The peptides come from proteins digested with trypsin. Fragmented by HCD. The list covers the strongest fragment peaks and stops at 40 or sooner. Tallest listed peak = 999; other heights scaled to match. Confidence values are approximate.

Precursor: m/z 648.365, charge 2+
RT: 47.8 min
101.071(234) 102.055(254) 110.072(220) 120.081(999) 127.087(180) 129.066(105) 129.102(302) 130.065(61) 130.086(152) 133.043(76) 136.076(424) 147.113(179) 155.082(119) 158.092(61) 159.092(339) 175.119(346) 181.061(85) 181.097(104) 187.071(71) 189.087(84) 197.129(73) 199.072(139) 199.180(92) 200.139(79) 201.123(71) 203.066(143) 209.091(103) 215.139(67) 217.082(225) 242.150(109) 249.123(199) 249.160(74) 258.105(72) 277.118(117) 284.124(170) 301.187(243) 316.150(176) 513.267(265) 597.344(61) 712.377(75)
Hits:
#1 SDILIQIPN(+0.98)GPK, 65%
Peak identities:
ion	m/z
immonium Q	101.071
y1-H2O	129.102
y1-NH3	130.086
y1	147.113
b2	203.066
y3	301.187
b3	316.150
y5	513.267